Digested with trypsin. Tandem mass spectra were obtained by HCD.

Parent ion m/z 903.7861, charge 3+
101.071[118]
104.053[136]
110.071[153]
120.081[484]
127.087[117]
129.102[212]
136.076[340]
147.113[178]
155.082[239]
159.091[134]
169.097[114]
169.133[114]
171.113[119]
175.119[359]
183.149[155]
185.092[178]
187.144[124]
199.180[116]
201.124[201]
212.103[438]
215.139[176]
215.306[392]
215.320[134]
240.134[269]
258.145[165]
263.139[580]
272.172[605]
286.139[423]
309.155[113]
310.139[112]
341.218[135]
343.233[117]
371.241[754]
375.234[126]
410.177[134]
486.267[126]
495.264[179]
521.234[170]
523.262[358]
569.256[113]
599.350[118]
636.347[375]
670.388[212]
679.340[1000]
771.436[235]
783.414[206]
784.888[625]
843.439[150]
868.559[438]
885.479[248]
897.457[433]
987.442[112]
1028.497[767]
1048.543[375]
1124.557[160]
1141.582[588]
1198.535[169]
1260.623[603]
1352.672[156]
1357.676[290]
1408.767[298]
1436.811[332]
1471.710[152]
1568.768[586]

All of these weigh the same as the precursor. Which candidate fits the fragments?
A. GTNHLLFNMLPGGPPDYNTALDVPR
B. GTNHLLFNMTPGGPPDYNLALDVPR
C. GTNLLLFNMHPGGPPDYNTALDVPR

Answer A: GTNHLLFNMLPGGPPDYNTALDVPR.

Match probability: 0.99
Assigned peaks: 104.05 = Imm-M; 110.07 = Imm-H; 120.08 = Imm-F; 127.09 = int(PG-CO); 136.08 = Imm-Y; 155.08 = int(PG); 175.12 = y1+; 212.10 = int(PGG); 272.17 = y2+; 309.16 = int(PGGP); 310.14 = int(PPD); 371.24 = y3+; 410.18 = b4+; 486.27 = y4+; 495.26 = a5+; 521.23 = int(PGGPPD); 523.26 = b5+; 599.35 = y5+; 636.35 = b6+; 670.39 = y6+; 679.34 = y12++; 771.44 = y7+; 783.41 = b7+; 784.89 = y15++; 885.48 = y8+; 897.46 = b8+; 1028.50 = b9+; 1048.54 = y9+; 1124.56 = b10-NH3+; 1141.58 = b10+; 1260.62 = y11+; 1352.67 = b13+; 1357.68 = y12+; 1471.71 = y14+; 1568.77 = y15+